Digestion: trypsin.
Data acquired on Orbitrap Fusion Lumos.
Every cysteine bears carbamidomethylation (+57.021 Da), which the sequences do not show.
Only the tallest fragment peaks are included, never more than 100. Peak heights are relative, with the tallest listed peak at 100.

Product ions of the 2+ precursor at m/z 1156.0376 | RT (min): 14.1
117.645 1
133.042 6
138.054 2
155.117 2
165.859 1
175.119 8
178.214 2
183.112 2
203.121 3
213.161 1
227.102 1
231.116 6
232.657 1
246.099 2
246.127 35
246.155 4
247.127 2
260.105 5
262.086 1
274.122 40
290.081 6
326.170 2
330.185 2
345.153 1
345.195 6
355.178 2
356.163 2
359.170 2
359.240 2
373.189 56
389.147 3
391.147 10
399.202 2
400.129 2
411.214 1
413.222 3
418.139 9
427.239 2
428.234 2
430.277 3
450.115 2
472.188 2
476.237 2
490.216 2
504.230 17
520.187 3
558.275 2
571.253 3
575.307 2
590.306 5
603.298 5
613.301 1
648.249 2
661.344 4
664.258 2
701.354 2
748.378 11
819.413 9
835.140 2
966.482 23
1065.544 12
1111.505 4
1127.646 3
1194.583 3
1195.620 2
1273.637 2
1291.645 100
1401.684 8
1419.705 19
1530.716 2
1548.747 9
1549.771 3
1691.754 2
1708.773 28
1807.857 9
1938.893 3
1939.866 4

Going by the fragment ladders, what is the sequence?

For the precursor at m/z 1156.0376 in charge state 2+, the neutral mass is 2310.061 Da.

y ladder as read from the C-terminus, with water plus a proton (19.018) as the base:
y1 175.119: +156.101 = R
y2 246.155: +71.036 = A
y3 359.240: +113.085 = L/I
y4 430.277: +71.037 = A
y5 590.306: +160.029 = C(+57.02)
y6 661.344: +71.038 = A
y7 748.378: +87.034 = S
y8 819.413: +71.035 = A
y9 966.482: +147.069 = F
y10 1065.544: +99.062 = V
y11 1194.583: +129.039 = E
y12 1291.645: +97.062 = P
y13 1419.705: +128.060 = Q
y14 1548.747: +129.042 = E
y15 1708.773: +160.026 = C(+57.02)
y16 1807.857: +99.084 = V
y17 1938.893: +131.036 = M
Last y -> MH+ (whole peptide): 372.17 = maybe W + W

We read the b series from the N-terminus, starting from a proton (1.007):
b2 274.122: +273.115 = a gap (could be C(+57.02) + L/I, or S + W, in either order)
b3 373.189: +99.067 = V
b4 504.230: +131.041 = M
b5 603.298: +99.068 = V

The steps fix {273.115}VMVCEQPEVFASACALAR, where a mass stands for residues that they leave open. Each L may be isoleucine.

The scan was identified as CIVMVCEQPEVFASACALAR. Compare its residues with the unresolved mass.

The gap of 273.115 is C[Carbamidomethyl]I, calculated 273.115.
The whole peptide comes to 2310.063 Da, against 2310.061 measured.

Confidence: very strong, 99%
Marked peaks:
  133.042 a1
  175.119 y1
  203.121 internal VM-CO
  213.161 internal IV
  227.102 internal PE
  231.116 internal VM
  246.127 a2
  246.155 y2
  260.105 internal VC
  262.086 internal CE-CO
  274.122 b2
  290.081 internal CE
  326.170 internal PEV
  330.185 internal VMV
  345.195 a3
  355.178 b3-H2O
  359.240 y3
  373.189 b3
  389.147 internal VCE
  391.147 internal MVC
  400.129 internal CEQ-H2O
  418.139 internal CEQ
  430.277 y4
  476.237 a4
  490.216 internal VMVC
  504.230 b4
  520.187 internal MVCE
  575.307 a5
  590.306 y5
  603.298 b5
  661.344 y6
  701.354 y13-H2O^2
  748.378 y7
  819.413 y8
  966.482 y9
  1065.544 y10
  1194.583 y11
  1273.637 y12-H2O
  1291.645 y12
  1401.684 y13-H2O
  1419.705 y13
  1548.747 y14
  1691.754 y15-NH3
  1708.773 y15
  1807.857 y16
  1938.893 y17